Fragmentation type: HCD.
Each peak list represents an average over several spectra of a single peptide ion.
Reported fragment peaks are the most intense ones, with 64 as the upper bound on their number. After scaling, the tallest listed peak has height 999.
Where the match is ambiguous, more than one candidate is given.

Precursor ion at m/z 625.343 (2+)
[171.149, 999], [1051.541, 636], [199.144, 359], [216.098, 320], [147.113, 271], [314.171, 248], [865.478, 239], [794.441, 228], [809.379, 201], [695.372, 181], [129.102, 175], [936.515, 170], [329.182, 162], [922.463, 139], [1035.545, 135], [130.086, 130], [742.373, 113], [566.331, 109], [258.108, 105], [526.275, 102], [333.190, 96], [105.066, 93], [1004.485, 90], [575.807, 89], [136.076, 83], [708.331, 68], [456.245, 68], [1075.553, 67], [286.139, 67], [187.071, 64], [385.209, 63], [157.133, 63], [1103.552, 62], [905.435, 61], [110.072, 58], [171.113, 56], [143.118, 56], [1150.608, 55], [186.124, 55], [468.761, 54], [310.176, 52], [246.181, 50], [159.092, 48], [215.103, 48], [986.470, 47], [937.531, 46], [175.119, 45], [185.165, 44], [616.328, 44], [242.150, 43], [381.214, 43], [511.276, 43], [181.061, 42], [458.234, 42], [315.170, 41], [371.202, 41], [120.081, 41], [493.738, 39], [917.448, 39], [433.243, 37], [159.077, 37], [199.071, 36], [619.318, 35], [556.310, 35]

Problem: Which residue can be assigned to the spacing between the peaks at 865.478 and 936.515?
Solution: They sit 71.037 apart, and that matches alanine (A) (residue mass 71.037).

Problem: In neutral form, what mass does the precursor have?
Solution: A neutral mass of 1248.671 Da follows from (m/z − 1.00728) × 2.

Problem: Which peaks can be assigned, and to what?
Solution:
* 566.331 = y5
* 695.372 = y6 +E
* 794.441 = y7 +V
* 865.478 = y8 +A
* 433.243 = y8^2
* 936.515 = y9 +A
* 468.761 = y9^2
* 1051.541 = y10 +D
* 526.275 = y10^2
* 1150.608 = y11 +V
* 575.807 = y11^2
* 199.144 = b2 +VV
* 314.171 = b3 +D
* 385.209 = b4 +A
* 456.245 = b5 +A
* 186.124 = y2-H2O
* 171.149 = a2
* 143.118 = internal-AV-CO
* 159.077 = internal-DA-CO
* 171.113 = internal-AV
* 187.071 = internal-DA
* 215.103 = internal-VD
* 242.150 = internal-AAV
* 258.108 = internal-DAA
* 286.139 = internal-VDA
* 329.182 = internal-EKA
* 136.076 = immonium Y
* 315.170 = b3+i
* 937.531 = y9+i

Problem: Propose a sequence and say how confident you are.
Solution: VVDAAVEKAYKG
Conf.: secure, 99%

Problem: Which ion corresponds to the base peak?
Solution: m/z 171.149 is assigned as a2, that is, the first 2 residues (VV), charge 1+, minus CO.